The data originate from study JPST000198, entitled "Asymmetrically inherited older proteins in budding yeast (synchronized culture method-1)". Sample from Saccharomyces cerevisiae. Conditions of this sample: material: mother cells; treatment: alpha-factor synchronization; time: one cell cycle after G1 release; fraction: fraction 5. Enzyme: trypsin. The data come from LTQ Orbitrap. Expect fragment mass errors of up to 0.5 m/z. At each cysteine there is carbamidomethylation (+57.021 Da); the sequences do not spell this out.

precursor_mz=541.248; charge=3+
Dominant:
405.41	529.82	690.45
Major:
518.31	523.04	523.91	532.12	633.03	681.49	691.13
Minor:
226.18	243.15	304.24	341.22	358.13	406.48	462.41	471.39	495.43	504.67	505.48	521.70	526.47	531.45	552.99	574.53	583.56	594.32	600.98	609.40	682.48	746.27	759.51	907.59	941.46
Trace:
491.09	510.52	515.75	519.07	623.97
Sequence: NQDVHMSEYITER
Match probability: 0.99
Modifications: none
Calculated mass: 1620.7202 Da
Matched intensity: 55%
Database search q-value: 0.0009
Protein: MAP kinase kinase PBS2 (PBS2, P08018)
Location: 628-640
Protein's organism: Saccharomyces cerevisiae
Precursor neutral mass: 1620.722 Da
Order taken from the database: N1-Q2, M6-E8, E12-R13
Fragment annotation: {"304.24": "y2+", "405.41": "y3+", "518.31": "y4+", "681.49": "y5+", "583.56": "y9++", "633.03": "y10++", "690.45": "y11++", "243.15": "b2+", "358.13": "b3+", "594.32": "b5+", "941.46": "b8+", "471.39": "b8++", "552.99": "b9++", "609.40": "b10++", "574.53": "y9-H2O++", "623.97": "y10-H2O++", "226.18": "b2-NH3+", "462.41": "b8-H2O++", "406.48": "y3+ M+1", "682.48": "y5+ M+1"}